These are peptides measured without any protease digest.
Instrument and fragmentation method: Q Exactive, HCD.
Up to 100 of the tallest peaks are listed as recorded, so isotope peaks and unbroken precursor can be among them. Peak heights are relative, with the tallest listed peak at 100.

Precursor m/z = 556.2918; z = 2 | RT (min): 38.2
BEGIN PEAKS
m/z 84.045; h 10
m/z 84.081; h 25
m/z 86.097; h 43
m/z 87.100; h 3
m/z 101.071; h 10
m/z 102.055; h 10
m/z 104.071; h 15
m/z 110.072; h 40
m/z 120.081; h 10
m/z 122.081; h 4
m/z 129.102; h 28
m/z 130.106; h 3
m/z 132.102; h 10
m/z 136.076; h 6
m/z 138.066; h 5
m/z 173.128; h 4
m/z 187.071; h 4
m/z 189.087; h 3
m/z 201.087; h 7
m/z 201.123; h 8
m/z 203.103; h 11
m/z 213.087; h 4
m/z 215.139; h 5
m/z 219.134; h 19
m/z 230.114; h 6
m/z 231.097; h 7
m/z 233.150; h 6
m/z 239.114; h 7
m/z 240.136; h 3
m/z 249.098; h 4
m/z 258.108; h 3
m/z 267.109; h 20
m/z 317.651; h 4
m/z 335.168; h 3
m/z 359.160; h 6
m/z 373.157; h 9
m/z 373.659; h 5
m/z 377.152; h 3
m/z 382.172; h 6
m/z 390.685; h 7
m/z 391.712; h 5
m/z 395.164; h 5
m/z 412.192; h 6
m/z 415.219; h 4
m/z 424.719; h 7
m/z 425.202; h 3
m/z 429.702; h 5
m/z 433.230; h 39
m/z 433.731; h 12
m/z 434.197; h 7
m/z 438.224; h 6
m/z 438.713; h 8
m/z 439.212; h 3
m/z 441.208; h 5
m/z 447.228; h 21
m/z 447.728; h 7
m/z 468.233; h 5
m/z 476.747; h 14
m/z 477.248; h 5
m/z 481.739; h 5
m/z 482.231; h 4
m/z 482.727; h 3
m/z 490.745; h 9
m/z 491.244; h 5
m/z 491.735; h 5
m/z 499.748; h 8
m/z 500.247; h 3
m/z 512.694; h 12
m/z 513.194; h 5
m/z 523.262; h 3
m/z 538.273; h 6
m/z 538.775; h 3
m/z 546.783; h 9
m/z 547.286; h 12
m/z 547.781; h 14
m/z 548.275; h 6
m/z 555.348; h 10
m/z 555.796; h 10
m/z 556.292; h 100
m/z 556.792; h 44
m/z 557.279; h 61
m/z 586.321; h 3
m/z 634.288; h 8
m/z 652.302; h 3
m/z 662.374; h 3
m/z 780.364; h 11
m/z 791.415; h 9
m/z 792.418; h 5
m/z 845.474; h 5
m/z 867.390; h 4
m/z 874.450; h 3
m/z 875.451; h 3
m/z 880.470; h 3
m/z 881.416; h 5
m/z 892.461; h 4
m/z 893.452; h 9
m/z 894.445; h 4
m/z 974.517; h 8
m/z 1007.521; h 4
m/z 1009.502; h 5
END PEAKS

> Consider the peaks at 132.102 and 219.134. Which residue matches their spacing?
The peaks are 87.032 apart, matching serine (S) with residue mass 87.032.

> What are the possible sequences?
HEQKEQISL
Confidence: very strong

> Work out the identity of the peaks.
84.045 = imm E-H2O, 84.081 = imm K-NH3, 86.097 = imm L/I, 87.100 = imm L/I M+1, 101.071 = imm Q, 102.055 = imm E, 110.072 = imm H, 132.102 = y1, 201.123 = y2-H2O, 219.134 = y2, 230.114 = internal EQ-CO, 239.114 = a2, 249.098 = b2-H2O, 258.108 = internal EQ, 267.109 = b2, 317.651 = b5-H2O 2+, 382.172 = b6-NH3 2+, 390.685 = b6 2+, 395.164 = b3, 438.224 = b7-H2O 2+, 438.713 = b7-NH3 2+, 439.212 = b7-NH3 2+ M+1, 447.228 = b7 2+, 447.728 = b7 2+ M+1, 481.739 = b8-H2O 2+, 482.231 = b8-NH3 2+, 490.745 = b8 2+, 491.244 = b8 2+ M+1, 523.262 = b4, 547.286 = precursor-H2O 2+, 547.781 = precursor-NH3 2+, 556.292 = precursor 2+, 556.792 = precursor 2+ M+1, 652.302 = b5, 780.364 = b6, 845.474 = y7, 893.452 = b7, 974.517 = y8

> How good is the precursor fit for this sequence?
Calculation gives m/z 556.2907, hence an error of +1.9 ppm.

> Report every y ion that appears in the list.
y1, y2, y7 and y8.

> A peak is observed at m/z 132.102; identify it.
The signal at m/z 132.102 corresponds to y1, namely the last residue (L), charge 1+.

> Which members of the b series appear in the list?
b2, b3, b4, b5, b6, b7 and b8.